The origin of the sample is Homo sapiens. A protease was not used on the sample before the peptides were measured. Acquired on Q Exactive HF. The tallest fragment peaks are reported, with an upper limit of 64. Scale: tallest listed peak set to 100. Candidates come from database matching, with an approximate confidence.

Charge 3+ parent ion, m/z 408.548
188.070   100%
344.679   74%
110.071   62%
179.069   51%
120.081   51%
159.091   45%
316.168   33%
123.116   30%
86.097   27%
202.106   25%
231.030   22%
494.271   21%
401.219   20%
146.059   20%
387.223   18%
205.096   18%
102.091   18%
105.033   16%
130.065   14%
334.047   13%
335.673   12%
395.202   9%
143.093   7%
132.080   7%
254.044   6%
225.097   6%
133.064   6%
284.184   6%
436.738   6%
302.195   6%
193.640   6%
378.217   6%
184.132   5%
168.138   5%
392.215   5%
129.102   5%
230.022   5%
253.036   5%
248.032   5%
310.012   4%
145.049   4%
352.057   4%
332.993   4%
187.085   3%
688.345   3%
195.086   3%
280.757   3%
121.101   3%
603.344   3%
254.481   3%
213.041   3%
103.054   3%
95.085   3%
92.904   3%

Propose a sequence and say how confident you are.
HSGLVHGLAFW [0.99]

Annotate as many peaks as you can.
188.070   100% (?)
344.679   74% (b7²⁺)
110.071   62% (immonium H)
179.069   51% (?)
120.081   51% (immonium F)
159.091   45% (immonium W)
316.168   33% (b6²⁺)
123.116   30% (?)
86.097   27% (immonium L/I)
202.106   25% (?)
231.030   22% (?)
494.271   21% (b5)
401.219   20% (b8²⁺)
146.059   20% (?)
387.223   18% (?)
205.096   18% (y1)
102.091   18% (?)
105.033   16% (?)
130.065   14% (?)
334.047   13% (?)
335.673   12% (b7-H2O²⁺)
395.202   9% (b4)
143.093   7% (?)
132.080   7% (?)
254.044   6% (?)
225.097   6% (b2)
133.064   6% (?)
284.184   6% (?)
436.738   6% (b9²⁺)
302.195   6% (?)
193.640   6% (?)
378.217   6% (?)
184.132   5% (?)
168.138   5% (?)
392.215   5% (b8-H2O²⁺)
129.102   5% (?)
230.022   5% (?)
253.036   5% (?)
248.032   5% (?)
310.012   4% (?)
145.049   4% (?)
352.057   4% (?)
332.993   4% (?)
187.085   3% (y1-H2O)
688.345   3% (b7)
195.086   3% (int. HG)
280.757   3% (?)
121.101   3% (?)
603.344   3% (?)
254.481   3% (?)
213.041   3% (?)
103.054   3% (?)
95.085   3% (?)
92.904   3% (?)

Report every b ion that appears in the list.
b2, b4, b5, b6, b7, b8 and b9.